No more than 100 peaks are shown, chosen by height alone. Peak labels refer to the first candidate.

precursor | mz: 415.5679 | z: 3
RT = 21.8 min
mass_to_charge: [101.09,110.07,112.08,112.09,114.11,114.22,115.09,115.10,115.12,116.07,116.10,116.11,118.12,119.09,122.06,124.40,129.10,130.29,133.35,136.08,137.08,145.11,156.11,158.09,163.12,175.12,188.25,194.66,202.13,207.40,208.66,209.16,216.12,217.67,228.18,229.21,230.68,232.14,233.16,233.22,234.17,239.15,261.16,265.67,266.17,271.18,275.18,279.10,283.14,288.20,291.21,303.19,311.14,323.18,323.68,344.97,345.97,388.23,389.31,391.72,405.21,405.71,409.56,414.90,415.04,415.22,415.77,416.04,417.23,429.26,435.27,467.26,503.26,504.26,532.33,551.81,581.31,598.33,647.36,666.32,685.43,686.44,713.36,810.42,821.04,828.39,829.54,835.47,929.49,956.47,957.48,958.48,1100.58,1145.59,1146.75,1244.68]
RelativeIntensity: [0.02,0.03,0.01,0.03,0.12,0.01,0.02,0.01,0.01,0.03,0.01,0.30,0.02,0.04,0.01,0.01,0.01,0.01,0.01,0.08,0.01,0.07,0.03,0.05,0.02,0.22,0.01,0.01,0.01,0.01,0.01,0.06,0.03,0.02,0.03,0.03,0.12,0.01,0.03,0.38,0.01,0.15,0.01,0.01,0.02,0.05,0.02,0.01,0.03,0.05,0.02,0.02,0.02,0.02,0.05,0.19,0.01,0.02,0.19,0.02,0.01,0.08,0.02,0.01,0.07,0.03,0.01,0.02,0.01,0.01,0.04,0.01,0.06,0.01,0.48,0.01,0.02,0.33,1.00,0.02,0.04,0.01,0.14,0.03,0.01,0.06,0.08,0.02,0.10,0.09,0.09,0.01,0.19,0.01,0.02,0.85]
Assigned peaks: y1 at 175.12, y2 at 288.20, y3 at 435.27, y4 at 598.33, y5 at 713.36, y6 at 828.39, b1++ at 209.16, b2 at 532.33, b3 at 647.36, b4 at 810.42, b4++ at 405.71, b5 at 957.48, y1-NH3 at 158.09, y2-NH3 at 271.18, y4-NH3 at 581.31, a1 at 389.31, a5 at 929.49, precursor-H2O+++ at 409.56, precursor at 1244.68, internal FL-CO at 233.16, internal FL at 261.16, internal DY at 279.10, internal YF-CO at 283.14, internal YF at 311.14, imm(R-NH3) at 112.09, imm(Y) at 136.08, tag ion at 145.11, reporter at 114.11, reporter at 115.12, reporter at 116.10, reporter at 116.11, imm(Y) 13C at 137.08, internal FL-CO 13C at 234.17, b5 13C at 958.48
Candidates: {"[iTRAQ4plex]-K[iTRAQ4plex]DDYFLR": "firm"}
Modified residues: an iTRAQ 4-plex tag on the N-terminus and an iTRAQ 4-plex tag on K1; Elemental formula: C52[13C]6H89N13[15N]2O15; Theoretical neutral mass: 1243.6805 Da; Error: +1.1 ppm; Cleavages seen: 6 of 6; Neutral mass: 1243.682 Da; Order not shown by the fragments: none

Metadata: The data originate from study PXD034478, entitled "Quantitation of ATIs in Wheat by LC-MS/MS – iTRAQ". Species in the dataset: Triticum aestivum and Triticum turgidum subsp. durum. Sample conditions: material: wholemeal flour (grain); extract: total extractable protein (50% 1-propanol, Tris-HCl, DTT), tryptic peptides; itraq mix: control cultivar (114, 116) and ATI-silenced line (115, 117). The protein sample was treated with trypsin for digestion. Acquired on Q Exactive HF.